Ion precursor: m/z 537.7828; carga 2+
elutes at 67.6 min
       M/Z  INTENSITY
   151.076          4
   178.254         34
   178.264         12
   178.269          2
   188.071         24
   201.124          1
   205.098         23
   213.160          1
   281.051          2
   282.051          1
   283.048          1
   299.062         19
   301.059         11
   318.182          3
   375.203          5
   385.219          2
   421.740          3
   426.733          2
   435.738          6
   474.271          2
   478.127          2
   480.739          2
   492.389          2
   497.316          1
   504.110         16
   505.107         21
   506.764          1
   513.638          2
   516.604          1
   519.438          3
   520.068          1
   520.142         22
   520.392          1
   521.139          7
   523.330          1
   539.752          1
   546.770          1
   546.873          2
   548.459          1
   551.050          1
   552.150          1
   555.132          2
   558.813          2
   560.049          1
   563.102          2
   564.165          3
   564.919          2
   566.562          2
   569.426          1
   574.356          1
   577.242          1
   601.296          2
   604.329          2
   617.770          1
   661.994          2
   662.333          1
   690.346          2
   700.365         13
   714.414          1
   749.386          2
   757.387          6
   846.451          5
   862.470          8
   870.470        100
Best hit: DIRDTVGIW
ID confidence: secure, 99%
Close rivals: n/a
Molecular formula: C48H75N13O15
Mass error: +0.5 ppm
Share of listed intensity explained: 42%
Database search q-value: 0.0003
Protein match: Amyloid beta precursor protein binding family B member 2 (APBB2, Q92870)
Residues: 456-464
Measured neutral mass: 1073.551 Da
Order taken from the database: D1-I2, D4-T5
Assignments:
201.12	a_2
205.10	y_1
318.18	y_2
375.20	y_3
385.22	b_3
426.73	b_8-18^2
435.74	b_8^2
474.27	y_4
601.30	b_5
690.35	y_6
700.37	b_6
757.39	b_7
846.45	y_7
870.47	b_8

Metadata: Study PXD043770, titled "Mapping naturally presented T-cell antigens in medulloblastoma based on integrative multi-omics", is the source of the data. Organism: Homo sapiens. Sample details: material: brain tumor tissue; clinical group: medulloblastoma; extract: HLA class I immunoprecipitation (W6/32). The workflow contained no protease digestion step. Spectra were recorded on Orbitrap Fusion Lumos using CID fragmentation.